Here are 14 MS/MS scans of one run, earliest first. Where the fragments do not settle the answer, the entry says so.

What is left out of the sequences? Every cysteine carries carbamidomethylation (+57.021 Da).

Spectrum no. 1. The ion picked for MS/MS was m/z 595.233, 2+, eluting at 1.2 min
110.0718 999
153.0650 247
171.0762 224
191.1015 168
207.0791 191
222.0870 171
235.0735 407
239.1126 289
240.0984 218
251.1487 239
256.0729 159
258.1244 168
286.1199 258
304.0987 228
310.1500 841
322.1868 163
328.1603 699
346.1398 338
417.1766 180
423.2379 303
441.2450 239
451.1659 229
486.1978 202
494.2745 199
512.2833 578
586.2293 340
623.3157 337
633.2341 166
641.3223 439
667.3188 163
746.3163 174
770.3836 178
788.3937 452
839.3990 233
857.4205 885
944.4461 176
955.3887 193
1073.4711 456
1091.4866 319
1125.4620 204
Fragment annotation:
  171.08 b_2-64
  207.08 a_2
  235.07 b_2
  304.10 b_3-18
  451.17 b_4-18
  586.23 precursor-18^2+
  623.32 y_5-98
  770.38 y_6-98
  857.42 y_7-98
  944.45 y_8-98
  955.39 y_7
Best candidate: M[Oxidation]SSFT[Phospho]LS[Phospho]LK
Reliability: 90%
Close rivals: M[Oxidation]SS[Phospho]FTLS[Phospho]LK - 10%
Too few site-determining ions to place the modification firmly.
Intensity explained: 27%
Cleavages seen: 1 of 8
Precursor neutral mass: 1188.451 Da

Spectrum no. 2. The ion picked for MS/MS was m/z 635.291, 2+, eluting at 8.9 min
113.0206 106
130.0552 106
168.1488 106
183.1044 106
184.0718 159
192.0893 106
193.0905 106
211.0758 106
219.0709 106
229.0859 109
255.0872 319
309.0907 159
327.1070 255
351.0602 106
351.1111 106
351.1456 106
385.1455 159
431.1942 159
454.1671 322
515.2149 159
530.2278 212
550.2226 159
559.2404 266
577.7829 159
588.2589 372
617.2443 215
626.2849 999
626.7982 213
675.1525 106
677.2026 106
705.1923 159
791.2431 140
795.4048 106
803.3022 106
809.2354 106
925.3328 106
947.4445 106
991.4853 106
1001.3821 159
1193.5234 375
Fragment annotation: no ion series assigned
Best candidate: none found
Precursor neutral mass: 1268.567 Da

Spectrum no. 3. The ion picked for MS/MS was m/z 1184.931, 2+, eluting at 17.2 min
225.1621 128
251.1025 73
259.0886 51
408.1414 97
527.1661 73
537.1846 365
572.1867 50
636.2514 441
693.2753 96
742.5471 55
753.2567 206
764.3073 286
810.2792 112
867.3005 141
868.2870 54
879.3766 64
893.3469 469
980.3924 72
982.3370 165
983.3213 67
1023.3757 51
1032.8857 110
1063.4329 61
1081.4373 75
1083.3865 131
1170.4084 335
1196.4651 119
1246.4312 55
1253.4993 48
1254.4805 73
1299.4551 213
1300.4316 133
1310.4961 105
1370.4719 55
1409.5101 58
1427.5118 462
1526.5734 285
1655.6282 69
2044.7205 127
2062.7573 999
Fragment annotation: no ion series assigned
Best candidate: unidentified
Precursor neutral mass: 2367.847 Da

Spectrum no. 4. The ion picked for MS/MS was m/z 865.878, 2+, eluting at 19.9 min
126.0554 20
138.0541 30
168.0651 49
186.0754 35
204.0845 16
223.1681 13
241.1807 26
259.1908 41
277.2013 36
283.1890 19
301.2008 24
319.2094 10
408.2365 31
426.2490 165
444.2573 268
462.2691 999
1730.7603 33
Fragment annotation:
  1730.76 precursor
Best candidate: EQFES[Phospho]PVAAEESTVK
Reliability: 35%
Close rivals: EQFESPVAAEES[Phospho]TVK - 15%; EQFESPVAAEEST[Phospho]VK - 10%
Too few site-determining ions to place the modification firmly.
Precursor neutral mass: 1729.741 Da

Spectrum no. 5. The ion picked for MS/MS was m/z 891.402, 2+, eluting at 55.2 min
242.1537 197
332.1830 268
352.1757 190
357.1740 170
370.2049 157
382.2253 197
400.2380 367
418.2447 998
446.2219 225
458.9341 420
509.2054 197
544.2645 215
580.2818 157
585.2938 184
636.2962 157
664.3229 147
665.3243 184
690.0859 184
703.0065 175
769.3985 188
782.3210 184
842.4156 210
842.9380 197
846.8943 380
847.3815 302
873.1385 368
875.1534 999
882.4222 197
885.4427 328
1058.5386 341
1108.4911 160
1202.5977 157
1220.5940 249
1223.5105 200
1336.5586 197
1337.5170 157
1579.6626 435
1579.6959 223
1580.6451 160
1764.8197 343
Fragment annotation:
  242.15 b_2
  332.18 y_3
  370.20 b_3
  446.22 y_4
  665.32 b_7-17
  769.40 b_8
  842.42 precursor-98^2+
  1223.51 b_12
  1336.56 b_13
  1579.66 b_15
Best candidate: QLQGPGTSS[Phospho]ATDLNELA
Reliability: 45%
Close rivals: QLQGPGTSSAT[Phospho]DLNELA - 20%; QLQGPGTS[Phospho]SATDLNELA - 20%
Too few site-determining ions to place the modification firmly.
Precursor neutral mass: 1780.789 Da

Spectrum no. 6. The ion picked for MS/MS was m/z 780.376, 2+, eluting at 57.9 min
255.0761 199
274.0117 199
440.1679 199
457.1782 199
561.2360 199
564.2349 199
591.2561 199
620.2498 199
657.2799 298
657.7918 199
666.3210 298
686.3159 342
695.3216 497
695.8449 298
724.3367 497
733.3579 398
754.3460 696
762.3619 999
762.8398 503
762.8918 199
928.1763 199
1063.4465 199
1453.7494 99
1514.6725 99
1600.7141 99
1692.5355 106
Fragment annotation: no ion series assigned
Best candidate: no reliable match
Precursor neutral mass: 1558.737 Da

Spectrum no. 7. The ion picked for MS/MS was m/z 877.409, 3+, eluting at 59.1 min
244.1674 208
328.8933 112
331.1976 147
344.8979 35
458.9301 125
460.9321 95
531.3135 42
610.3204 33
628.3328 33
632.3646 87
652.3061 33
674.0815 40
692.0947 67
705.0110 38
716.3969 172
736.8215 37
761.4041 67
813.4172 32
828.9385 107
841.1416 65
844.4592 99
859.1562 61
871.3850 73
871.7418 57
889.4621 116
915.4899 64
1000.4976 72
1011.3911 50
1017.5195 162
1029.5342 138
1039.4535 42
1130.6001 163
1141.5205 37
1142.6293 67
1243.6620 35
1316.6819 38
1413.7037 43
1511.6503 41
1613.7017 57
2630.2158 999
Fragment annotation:
  244.17 y_2
  331.20 y_3
  531.31 y_5
  632.36 y_6
  761.40 y_7
  871.39 b_15^2+
  871.74 precursor-17^3+
  889.46 y_8
  1000.50 y_9-17
  1011.39 b_9-18
  1017.52 y_9
  1130.60 y_10
  1141.52 b_20-18^2+
  1316.68 y_11
  1613.70 b_14
  2630.22 precursor
Best candidate: KTSFSHSSS[Phospho]PSTWLQQETSISPK
Reliability: 45%
Close rivals: KTSFSHS[Phospho]SSPSTWLQQETSISPK - 20%; KTSFSHSS[Phospho]SPSTWLQQETSISPK - 10%
Too few site-determining ions to place the modification firmly.
Precursor neutral mass: 2629.205 Da

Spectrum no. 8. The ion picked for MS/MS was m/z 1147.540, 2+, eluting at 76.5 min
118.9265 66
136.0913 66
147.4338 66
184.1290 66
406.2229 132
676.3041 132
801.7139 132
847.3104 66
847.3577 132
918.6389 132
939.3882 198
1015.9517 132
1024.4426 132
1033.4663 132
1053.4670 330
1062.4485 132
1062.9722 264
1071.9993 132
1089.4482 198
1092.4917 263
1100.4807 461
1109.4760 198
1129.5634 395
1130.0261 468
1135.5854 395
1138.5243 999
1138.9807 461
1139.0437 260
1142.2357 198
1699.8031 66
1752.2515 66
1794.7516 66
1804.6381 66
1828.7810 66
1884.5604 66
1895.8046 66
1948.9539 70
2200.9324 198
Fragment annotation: no ion series assigned
Best candidate: no confident match
Precursor neutral mass: 2293.065 Da

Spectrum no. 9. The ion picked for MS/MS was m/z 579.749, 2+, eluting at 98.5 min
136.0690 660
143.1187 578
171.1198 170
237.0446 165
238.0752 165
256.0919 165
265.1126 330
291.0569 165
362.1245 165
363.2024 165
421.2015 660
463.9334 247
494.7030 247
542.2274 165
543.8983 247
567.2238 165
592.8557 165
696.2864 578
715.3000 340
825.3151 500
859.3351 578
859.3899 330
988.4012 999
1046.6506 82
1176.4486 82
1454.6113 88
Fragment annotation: no ion series assigned
Best candidate: none found
Precursor neutral mass: 1157.483 Da

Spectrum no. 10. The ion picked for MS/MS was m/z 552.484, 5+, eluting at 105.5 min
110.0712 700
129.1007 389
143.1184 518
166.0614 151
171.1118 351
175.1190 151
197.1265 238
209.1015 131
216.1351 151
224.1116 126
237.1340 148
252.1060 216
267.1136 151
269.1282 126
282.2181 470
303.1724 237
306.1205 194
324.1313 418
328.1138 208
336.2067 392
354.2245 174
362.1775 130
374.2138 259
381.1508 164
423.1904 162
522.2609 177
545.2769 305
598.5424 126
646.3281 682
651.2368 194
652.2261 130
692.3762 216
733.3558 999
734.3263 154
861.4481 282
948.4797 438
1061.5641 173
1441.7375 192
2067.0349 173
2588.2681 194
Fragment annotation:
  110.07 imm H
  143.12 a_2
  171.11 b_2
  175.12 y_1
  209.10 internal HA
  216.14 internal SK
  237.13 internal VH
  252.11 internal GGH
  303.17 y_3
  324.13 internal HAD
  328.11 internal DPD
  374.21 y_4
  381.15 internal GGHE
  545.28 y_6
  646.33 y_7
  692.38 b_7
  733.36 y_8
  861.45 y_9
  948.48 y_10
  1061.56 y_11
  2067.03 y_21
  2588.27 y_26
Best candidate: AVVVHADPDDLGKGGHELSKSTGNAGAR
Reliability: 90%
Intensity explained: 66%
Cleavages seen: 11 of 27
Precursor neutral mass: 2757.384 Da

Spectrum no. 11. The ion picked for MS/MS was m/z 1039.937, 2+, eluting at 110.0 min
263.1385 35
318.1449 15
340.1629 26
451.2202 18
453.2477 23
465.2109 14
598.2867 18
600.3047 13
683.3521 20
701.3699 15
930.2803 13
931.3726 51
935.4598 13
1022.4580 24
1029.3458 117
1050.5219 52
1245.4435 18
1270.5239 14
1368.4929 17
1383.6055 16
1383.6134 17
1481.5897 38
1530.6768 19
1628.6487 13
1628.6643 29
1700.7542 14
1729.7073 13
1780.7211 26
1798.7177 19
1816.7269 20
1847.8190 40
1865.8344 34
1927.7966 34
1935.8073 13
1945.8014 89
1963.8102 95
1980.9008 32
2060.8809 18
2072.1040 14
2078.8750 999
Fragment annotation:
  263.14 y_2
  340.16 internal PNQ
  451.22 y_4
  453.25 internal PNQL
  598.29 y_5
  930.28 b_7
  931.37 b_8-98
  935.46 y_8-18
  1029.35 b_8
  1050.52 y_9
  1270.52 b_11-98
  1368.49 b_11
  1383.61 b_12-98
  1481.59 b_12
  1530.68 b_13-98
  1628.65 b_13
  1729.71 b_14
  1798.72 b_15-18
  1816.73 b_15
  1865.83 b_16-98
  1935.81 a_16
  1945.80 b_16-18
  1963.81 b_16
  2078.88 precursor
Best candidate: S[Phospho]YSNM[Oxidation]HNVPNQLFTSFP
Reliability: 65%
Close rivals: SYS[Phospho]NM[Oxidation]HNVPNQLFTSFP - 35%
Too few site-determining ions to place the modification firmly.
Precursor neutral mass: 2077.859 Da

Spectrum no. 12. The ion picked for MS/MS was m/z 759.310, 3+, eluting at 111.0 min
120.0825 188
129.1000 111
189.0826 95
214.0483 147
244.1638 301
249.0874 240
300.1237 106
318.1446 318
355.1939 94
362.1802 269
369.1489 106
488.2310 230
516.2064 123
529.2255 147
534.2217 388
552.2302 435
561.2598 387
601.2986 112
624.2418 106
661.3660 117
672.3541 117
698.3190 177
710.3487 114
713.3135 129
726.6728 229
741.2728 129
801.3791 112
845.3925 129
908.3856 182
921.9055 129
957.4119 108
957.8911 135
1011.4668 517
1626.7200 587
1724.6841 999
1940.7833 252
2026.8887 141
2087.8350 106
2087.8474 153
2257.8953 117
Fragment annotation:
  120.08 imm F
  318.14 b_3-18
  529.23 internal PSDTQ
  534.22 b_5-18
  552.23 b_5
  561.26 y_6
  698.32 y_7
  845.39 y_8
  921.91 y_18-98^2+
  1011.47 y_10-98
  1626.72 y_16-98
  1724.68 y_16
  1940.78 y_18
  2087.84 y_19
Best candidate: STFSEPSDTQSPS[Phospho]FHGNAGDK
Reliability: 60%
Close rivals: STFSEPSDTQS[Phospho]PSFHGNAGDK - 25%
Too few site-determining ions to place the modification firmly.
Precursor neutral mass: 2274.908 Da

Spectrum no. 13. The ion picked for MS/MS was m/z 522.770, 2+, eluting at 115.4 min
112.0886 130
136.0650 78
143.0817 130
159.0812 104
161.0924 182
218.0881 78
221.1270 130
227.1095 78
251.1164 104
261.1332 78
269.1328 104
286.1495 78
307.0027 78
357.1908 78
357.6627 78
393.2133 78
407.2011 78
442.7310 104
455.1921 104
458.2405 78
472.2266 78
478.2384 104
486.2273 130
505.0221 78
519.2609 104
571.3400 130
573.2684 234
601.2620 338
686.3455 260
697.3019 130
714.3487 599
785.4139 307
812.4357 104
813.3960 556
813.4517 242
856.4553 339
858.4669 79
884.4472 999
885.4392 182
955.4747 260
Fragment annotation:
  143.08 y_2-18
  161.09 y_2
  286.15 internal ER
  357.19 internal AER
  407.20 b_7^2+
  442.73 b_8^2+
  455.19 b_4-17
  478.24 b_9^2+
  486.23 internal AERE
  601.26 b_5
  686.35 a_6
  697.30 b_6-17
  714.35 b_6
  785.41 a_7
  813.40 b_7
  856.46 a_8
  858.47 y_8
  884.45 b_8
  955.47 b_9
Best candidate: DAEREIVAAA
Reliability: 99%
Intensity explained: 67%
Cleavages seen: 6 of 9
Precursor neutral mass: 1043.525 Da

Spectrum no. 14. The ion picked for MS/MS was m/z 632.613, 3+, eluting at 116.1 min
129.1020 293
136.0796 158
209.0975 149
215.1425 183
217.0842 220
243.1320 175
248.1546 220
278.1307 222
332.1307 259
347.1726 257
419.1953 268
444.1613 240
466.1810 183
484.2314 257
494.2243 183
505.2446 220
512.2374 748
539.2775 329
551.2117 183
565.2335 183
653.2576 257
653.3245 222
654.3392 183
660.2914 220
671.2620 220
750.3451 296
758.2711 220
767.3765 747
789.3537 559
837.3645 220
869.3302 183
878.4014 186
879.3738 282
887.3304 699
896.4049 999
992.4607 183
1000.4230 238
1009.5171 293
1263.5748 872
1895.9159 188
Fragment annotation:
  129.10 y_1-18
  243.13 internal EL
  444.16 b_8^2+
  505.24 y_9^2+
  512.24 internal PPTSE
  539.28 y_5
  565.23 b_10^2+
  653.32 y_6
  671.26 b_6
  750.35 y_7-17
  767.38 y_7
  789.35 b_8-98
  869.33 b_8-18
  878.40 y_8-18
  879.37 y_8-17
  887.33 b_8
  896.40 y_8
  992.46 y_9-17
  1000.42 b_9
Best candidate: AHS[Phospho]PPTSELENNGSFTK
Reliability: 85%
Intensity explained: 57%
Cleavages seen: 6 of 16
Precursor neutral mass: 1894.817 Da

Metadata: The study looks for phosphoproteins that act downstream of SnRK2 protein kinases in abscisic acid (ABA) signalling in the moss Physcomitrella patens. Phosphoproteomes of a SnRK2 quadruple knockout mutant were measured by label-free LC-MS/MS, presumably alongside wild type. Sample details: organism: Physcomitrella patens. Protein digestion was performed with trypsin. Instrument of acquisition: TripleTOF 5600.